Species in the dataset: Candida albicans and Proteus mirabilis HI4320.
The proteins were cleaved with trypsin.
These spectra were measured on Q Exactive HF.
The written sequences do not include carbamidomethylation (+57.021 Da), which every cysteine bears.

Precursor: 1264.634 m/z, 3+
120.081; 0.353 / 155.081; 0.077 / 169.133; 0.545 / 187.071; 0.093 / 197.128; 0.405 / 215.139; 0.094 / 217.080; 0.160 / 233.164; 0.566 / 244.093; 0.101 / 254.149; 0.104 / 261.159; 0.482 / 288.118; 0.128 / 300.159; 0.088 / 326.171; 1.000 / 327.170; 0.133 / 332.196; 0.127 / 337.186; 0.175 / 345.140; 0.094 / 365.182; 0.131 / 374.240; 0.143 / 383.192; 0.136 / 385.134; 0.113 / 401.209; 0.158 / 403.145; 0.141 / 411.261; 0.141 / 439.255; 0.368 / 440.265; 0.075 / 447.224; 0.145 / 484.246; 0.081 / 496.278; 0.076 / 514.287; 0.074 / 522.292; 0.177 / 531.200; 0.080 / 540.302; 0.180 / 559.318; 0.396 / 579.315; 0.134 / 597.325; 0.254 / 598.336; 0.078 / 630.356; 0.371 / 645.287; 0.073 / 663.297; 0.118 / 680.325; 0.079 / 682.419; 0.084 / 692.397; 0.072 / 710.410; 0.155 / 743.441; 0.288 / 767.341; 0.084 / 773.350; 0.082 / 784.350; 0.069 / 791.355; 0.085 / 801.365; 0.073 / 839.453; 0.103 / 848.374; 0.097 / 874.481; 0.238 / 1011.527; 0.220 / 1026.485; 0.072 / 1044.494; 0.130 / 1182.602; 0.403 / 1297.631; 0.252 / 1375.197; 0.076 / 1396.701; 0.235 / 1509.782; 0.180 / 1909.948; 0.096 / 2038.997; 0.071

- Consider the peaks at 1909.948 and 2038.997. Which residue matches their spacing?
  It works out to 129.049, which fits glutamate (E) (residue mass 129.043).

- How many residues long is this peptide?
  A total of 36 residues.

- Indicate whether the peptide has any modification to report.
  No, there is none to report.

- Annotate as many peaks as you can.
  374.240,y3 +NLK
559.318,y5 +GQ
630.356,y6 +A
743.441,y7 +L
874.481,y8 +M
1182.602,y11 +GNH
1297.631,y12 +D
1396.701,y13 +V
1509.782,y14 +I
1909.948,y18
2038.997,y19 +E
261.159,b2 +FL
332.196,b3 +A
447.224,b4 +D
663.297,b6 +TD
791.355,b7 +Q
848.374,b8 +G
1044.494,b10 +PV
645.287,b6-H2O
773.350,b7-H2O
1026.485,b10-H2O
233.164,a2
155.081,int GP
169.133,int PV-CO
187.071,int AD
197.128,int PV
215.139,int IT
217.080,int DT
244.093,int DQ
254.149,int GPV
288.118,int ADT
326.171,int PVE
345.140,int TDQ
403.145,int ADTD
439.255,int PVEI
522.292,int PVPVE
540.302,int PVEIT
597.325,int PVEITG
120.081,imm. F

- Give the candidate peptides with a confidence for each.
  FLADTDQGPVPVEITGIEGDEVIVDGNHMLAGQNLK (99%)

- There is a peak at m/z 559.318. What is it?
  m/z 559.318 represents y5, namely the last 5 residues (GQNLK), charge 1+.

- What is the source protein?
  Peptidyl-prolyl cis-trans isomerase (slyD, B4EYW7, Proteus mirabilis), residues 96 to 131.

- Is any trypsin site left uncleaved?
  Missed cleavages: none.